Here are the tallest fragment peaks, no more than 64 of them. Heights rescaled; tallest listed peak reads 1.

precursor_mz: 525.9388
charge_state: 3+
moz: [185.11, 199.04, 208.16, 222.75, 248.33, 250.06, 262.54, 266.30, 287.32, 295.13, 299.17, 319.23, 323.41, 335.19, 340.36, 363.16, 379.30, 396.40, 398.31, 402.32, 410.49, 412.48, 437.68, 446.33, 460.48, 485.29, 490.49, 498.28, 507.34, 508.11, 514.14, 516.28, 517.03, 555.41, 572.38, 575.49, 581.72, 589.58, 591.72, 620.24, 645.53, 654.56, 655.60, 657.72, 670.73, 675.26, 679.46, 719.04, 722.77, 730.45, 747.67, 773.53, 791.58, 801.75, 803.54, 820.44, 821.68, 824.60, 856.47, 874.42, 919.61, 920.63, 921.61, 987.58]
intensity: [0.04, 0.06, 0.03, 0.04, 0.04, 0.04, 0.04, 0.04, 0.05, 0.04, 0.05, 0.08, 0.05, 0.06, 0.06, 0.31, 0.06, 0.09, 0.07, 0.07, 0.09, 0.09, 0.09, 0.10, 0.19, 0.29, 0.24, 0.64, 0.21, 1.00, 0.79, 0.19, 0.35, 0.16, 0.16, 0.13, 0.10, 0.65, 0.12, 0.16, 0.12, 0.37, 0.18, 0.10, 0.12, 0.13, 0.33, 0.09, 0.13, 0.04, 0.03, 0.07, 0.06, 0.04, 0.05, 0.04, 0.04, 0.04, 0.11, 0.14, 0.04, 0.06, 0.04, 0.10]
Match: ISSEDIQTLVEWR (probable)
PTMs: none; Chemical formula: C69H110N18O24; Theoretical neutral mass: 1574.7940 Da; Bond coverage: 5 of 12; Protein match: Orotate phosphoribosyltransferase (pyrE, P65916); Protein positions: 187-199; Measured neutral mass: 1574.795 Da
Ion assignments: 490.49 (y3), 589.58 (y4), 803.54 (y6), 402.32 (y6 2+), 645.53 (b6), 323.41 (b6 2+), 773.53 (b7), 874.42 (b8), 987.58 (b9)

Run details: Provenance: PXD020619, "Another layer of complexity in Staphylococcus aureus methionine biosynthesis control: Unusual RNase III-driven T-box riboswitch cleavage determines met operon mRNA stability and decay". The analysed material came from Staphylococcus aureus subsp. aureus str. Newman. Experimental condition: strain: Newman; material: cells; medium: chemically defined medium without methionine; treatment: methionine addition after methionine deprivation; dose: 10 mM methionine. The peptides come from proteins digested with trypsin. Fragment tolerance: 0.5 m/z.